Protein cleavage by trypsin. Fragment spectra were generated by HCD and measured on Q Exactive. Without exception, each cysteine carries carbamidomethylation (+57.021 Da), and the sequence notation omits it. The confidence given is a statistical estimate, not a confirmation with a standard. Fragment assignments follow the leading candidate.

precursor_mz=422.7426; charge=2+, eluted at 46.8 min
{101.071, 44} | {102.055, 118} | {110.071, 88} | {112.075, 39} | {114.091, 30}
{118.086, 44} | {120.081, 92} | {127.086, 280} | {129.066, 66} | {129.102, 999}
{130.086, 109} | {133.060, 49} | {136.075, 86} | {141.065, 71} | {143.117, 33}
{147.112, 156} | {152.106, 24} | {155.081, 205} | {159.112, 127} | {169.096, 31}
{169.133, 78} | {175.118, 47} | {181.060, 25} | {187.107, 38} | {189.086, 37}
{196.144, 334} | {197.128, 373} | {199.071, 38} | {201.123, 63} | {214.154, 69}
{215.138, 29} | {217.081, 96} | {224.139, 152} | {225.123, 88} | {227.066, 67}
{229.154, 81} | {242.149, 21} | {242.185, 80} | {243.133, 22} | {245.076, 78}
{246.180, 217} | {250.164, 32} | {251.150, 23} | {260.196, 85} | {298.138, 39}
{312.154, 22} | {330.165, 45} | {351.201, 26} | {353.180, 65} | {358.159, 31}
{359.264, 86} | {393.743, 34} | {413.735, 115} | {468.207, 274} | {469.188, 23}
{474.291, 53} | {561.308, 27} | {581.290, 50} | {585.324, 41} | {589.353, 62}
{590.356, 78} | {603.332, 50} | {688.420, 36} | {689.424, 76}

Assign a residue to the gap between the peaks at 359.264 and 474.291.
Gap 115.027: aspartate (D), residue mass 115.027.

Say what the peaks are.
{"118.086": "y1 +V", "246.180": "y2 +K", "359.264": "y3 +I", "474.291": "y4 +D", "603.332": "y5 +E", "242.149": "b2 +QL", "229.154": "y2-NH3", "585.324": "y5-H2O", "224.139": "b2-H2O", "225.123": "b2-NH3", "353.180": "b3-H2O", "468.207": "b4-H2O", "469.188": "b4-NH3", "581.290": "b5-H2O", "101.071": "a1", "214.154": "a2", "413.735": "prec-H2O 2+", "358.159": "int. LED", "102.055": "Imm-E"}

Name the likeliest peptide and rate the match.
#1 QLEDIKV 99%

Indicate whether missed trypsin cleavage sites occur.
1 missed, following K6.